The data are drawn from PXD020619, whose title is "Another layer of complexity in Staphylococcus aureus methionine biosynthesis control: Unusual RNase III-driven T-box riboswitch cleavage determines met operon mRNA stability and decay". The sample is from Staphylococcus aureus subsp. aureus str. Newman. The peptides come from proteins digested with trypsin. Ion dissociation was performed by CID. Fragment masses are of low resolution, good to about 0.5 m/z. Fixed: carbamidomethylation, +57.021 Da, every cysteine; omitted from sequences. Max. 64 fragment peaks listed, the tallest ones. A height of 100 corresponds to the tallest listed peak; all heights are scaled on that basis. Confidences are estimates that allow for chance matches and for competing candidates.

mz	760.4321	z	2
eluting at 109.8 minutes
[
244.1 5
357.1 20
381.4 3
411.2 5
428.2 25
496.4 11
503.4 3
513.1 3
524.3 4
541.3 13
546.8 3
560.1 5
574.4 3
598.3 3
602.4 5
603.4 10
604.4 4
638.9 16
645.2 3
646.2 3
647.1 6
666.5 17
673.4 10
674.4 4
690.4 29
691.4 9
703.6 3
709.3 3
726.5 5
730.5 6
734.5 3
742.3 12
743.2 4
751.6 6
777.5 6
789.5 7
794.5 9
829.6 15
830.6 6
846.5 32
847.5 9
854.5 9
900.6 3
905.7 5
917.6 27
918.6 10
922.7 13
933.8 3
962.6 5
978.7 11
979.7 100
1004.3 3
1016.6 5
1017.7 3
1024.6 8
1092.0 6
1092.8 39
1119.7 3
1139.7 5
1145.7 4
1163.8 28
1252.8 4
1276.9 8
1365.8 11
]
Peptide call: NELAIGQQGLDLLK[Label:13C(6)15N(2)] [0.99]
Modifications: a heavy SILAC label on K14 | Elemental formula: C60[13C]6H114N16[15N]2O22 | Calculated monoisotopic mass: 1518.8497 Da | Precursor error: -0.0 ppm | Cleavages seen: 12 of 13 | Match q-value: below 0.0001 | Precursor neutral mass: 1518.850 Da | Order taken from the database: G9-L10
Peak labels:
[
244.1 5 [b2]
357.1 20 [b3]
381.4 3 [y3]
411.2 5 [b4-NH3]
428.2 25 [b4]
496.4 11 [y4]
503.4 3 [none]
513.1 3 [none]
524.3 4 [b5-NH3]
541.3 13 [b5]
546.8 3 [y10++]
560.1 5 [none]
574.4 3 [none]
598.3 3 [b6]
602.4 5 [none]
603.4 10 [none]
604.4 4 [none]
638.9 16 [y12++]
645.2 3 [none]
646.2 3 [none]
647.1 6 [none]
666.5 17 [y6]
673.4 10 [none]
674.4 4 [none]
690.4 29 [none]
691.4 9 [none]
703.6 3 [y13++]
709.3 3 [none]
726.5 5 [b7]
730.5 6 [none]
734.5 3 [none]
742.3 12 [none]
743.2 4 [none]
751.6 6 [prec-H2O++]
777.5 6 [y7-NH3]
789.5 7 [none]
794.5 9 [y7]
829.6 15 [none]
830.6 6 [none]
846.5 32 [none]
847.5 9 [none]
854.5 9 [b8]
900.6 3 [none]
905.7 5 [y8-NH3]
917.6 27 [none]
918.6 10 [none]
922.7 13 [y8]
933.8 3 [none]
962.6 5 [y9-NH3]
978.7 11 [none]
979.7 100 [y9]
1004.3 3 [none]
1016.6 5 [none]
1017.7 3 [none]
1024.6 8 [b10]
1092.0 6 [none]
1092.8 39 [y10]
1119.7 3 [none]
1139.7 5 [b11]
1145.7 4 [y11-H2O]
1163.8 28 [y11]
1252.8 4 [b12]
1276.9 8 [y12]
1365.8 11 [b13]
]